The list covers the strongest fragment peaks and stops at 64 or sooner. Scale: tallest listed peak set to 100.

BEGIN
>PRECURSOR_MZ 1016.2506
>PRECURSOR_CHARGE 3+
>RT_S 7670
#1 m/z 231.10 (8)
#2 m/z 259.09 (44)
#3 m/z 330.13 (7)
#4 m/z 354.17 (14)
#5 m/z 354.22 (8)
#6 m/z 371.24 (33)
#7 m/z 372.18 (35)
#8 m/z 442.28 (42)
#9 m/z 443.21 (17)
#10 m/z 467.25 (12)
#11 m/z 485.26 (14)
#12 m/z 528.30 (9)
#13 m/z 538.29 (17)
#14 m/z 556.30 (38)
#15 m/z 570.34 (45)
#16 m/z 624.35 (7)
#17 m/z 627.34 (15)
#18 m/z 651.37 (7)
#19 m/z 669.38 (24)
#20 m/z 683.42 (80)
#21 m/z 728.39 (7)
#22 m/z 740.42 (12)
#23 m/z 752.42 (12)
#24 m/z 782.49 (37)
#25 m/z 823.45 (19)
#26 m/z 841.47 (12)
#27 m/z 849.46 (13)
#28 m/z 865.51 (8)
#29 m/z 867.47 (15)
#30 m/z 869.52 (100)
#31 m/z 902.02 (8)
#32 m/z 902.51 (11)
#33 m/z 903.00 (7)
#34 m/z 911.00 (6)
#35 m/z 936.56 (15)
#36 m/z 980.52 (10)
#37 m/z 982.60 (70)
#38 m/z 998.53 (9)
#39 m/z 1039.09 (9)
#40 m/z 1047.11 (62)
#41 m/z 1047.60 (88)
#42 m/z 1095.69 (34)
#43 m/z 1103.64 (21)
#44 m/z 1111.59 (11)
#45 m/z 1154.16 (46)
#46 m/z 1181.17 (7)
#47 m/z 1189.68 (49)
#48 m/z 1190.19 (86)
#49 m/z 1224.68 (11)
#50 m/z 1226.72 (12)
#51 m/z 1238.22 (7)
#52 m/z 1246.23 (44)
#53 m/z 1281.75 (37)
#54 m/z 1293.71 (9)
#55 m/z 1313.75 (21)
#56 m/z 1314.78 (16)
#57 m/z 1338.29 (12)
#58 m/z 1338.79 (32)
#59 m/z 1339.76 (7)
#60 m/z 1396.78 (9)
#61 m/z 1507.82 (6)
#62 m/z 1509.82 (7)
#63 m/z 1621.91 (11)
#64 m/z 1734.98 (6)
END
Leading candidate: EEILALATLPNREGLLSMLLSVLQAPVR, probability 0.99
PTMs: none
Explained intensity: 77%
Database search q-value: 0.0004
Taxon: Streptococcus pneumoniae
Precursor neutral mass: 3045.730 Da
Residues whose order the peaks leave open: P10-G14, P26-R28
Fragment ions:
a2 231.10
b2 259.09
b3-H2O 354.17
y3-NH3 354.22
y3 371.24
b3 372.18
y4 442.28
b4-H2O 467.25
b4 485.26
a5 528.30
b5-H2O 538.29
b5 556.30
y5 570.34
b6-H2O 651.37
b6 669.38
y6 683.42
b7 740.42
y7 782.49
b8-H2O 823.45
b8 841.47
y8 869.52
b17++ 911.00
y9 982.60
y19++ 1047.11
y10 1095.69
y20++ 1103.64
y21++ 1154.16
y22-NH3++ 1181.17
y22++ 1189.68
y22++ isotope 1190.19
y11 1226.72
y23++ 1246.23
y24++ 1281.75
y12 1313.75
y25++ 1338.29
y25++ isotope 1338.79
b14 1507.82

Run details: Sample from Streptococcus pneumoniae D39. Sample conditions: strain: D39; material: cell lysate; medium: C+Y medium; time: exponential phase (OD600 0.2); extract: GFP-Trap pull-down. Proteolysis: trypsin. The mass spectrometer was Orbitrap Exploris 480.